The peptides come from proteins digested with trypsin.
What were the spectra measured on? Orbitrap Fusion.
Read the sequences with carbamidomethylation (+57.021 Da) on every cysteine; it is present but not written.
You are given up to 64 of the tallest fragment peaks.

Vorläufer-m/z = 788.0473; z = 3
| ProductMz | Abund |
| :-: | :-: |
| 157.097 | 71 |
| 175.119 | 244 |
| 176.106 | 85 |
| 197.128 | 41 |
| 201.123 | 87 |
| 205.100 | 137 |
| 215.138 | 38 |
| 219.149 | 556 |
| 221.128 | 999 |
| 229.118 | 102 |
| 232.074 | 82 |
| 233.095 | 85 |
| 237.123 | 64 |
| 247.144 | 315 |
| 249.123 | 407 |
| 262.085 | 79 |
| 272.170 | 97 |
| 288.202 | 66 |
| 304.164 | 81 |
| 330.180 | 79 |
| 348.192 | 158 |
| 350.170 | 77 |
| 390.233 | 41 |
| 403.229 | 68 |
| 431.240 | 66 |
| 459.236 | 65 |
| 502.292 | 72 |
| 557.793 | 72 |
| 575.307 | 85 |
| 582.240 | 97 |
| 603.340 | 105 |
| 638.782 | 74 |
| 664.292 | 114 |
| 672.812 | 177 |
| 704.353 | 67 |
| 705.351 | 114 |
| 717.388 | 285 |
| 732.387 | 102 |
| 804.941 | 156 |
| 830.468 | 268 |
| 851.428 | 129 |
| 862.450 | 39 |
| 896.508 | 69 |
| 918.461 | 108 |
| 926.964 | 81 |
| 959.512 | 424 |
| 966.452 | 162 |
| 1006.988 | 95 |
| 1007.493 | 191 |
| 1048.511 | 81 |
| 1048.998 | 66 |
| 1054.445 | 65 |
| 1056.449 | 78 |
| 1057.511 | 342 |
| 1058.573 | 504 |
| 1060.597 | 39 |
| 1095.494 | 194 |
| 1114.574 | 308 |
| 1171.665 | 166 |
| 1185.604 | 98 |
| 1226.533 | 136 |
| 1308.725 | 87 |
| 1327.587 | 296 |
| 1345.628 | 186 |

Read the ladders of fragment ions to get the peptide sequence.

The precursor at m/z 788.0473, charge 3+, has a neutral mass of 2361.120 Da.

Take water plus a proton (19.018) as the start and read the y series from the C-terminus:
y1 175.119: +156.101 = R
y2 304.164: +129.045 = E
y3 403.229: +99.065 = V
y4 502.292: +99.063 = V
y5 603.340: +101.048 = T
y6 717.388: +114.048 = N
y7 830.468: +113.080 = L/I
y8 959.512: +129.044 = E
y9 1058.573: +99.061 = V
y10 1171.665: +113.092 = L/I
y11 1308.725: +137.060 = H
Subtracting the last y ion from MH+: 1053.40 = an open gap

From a start of one proton (1.007), the b ions read from the N-terminal end:
b2 249.123: +248.116 = a mass that would fit F + T
b3 350.170: +101.047 = T

Between the cleavages of b 350.170 and y 1308.725, by the precursor mass: 704.24 = an open gap

Combined: {248.116}T{704.24}HLVELNTVVER. These steps give only the mass of each gap. L = Leu or Ile.

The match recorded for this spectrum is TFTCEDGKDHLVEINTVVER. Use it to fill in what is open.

TF weighs 248.116, for the gap of 248.116.
C[Carbamidomethyl]EDGKD weighs 704.244, for the gap of 704.24.
The whole peptide comes to 2361.127 Da, against 2361.120 measured.

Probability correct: 99%
Assigned peaks: y1 175.119, int TV 201.123, a2 221.128, int VE 229.118, b2 249.123, int TC 262.085, y2 304.164, b3 350.170, y3 403.229, y4 502.292, y5 603.340, y6 717.388, y14^2 804.941, y7 830.468, y15^2 862.450, y16-NH3^2 918.461, y16^2 926.964, y8 959.512, y17^2 1006.988, y17^2 iso1 1007.493, y18-H2O^2 1048.511, y18-NH3^2 1048.998, y18^2 1057.511, y9 1058.573, y10 1171.665, y11 1308.725
Probably co-isolated: FVTMEDFENAKDK [z=2] - b2 247.144, b3 348.192, y3 390.233, y6 704.353, y7 851.428, y8 966.452, y9 1095.494, y10 1226.533, y11 1327.587